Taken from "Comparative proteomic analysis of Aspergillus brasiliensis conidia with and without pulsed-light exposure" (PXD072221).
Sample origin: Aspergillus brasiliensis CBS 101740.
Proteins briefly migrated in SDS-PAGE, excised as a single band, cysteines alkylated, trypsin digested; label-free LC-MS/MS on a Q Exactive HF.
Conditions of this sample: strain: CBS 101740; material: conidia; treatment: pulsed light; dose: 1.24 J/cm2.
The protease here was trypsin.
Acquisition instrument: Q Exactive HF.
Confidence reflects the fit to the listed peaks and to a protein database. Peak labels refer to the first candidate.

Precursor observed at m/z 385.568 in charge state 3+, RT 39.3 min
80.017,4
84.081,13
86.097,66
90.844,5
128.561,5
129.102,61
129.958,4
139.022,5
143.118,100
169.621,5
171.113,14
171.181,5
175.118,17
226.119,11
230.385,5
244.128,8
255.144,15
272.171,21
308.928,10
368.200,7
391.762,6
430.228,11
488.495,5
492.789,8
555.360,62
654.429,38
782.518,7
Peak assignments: 84.08: Imm-K-NH3, 86.10: Imm-L/I, 143.12: a2, 171.11: b2, 175.12: y1, 244.13: internal-DK, 255.14: y2-NH3, 272.17: y2, 391.76: y7 2+, 430.23: internal-SDKV, 492.79: y9 2+, 555.36: y5, 654.43: y6, 782.52: y7
Sequence: GLSDKVGLLPR - high, 99%
Matched intensity: 75%
Protein's organism: Aspergillus brasiliensis
Order not shown by the fragments: G1-L2, S3-D4, G7-L9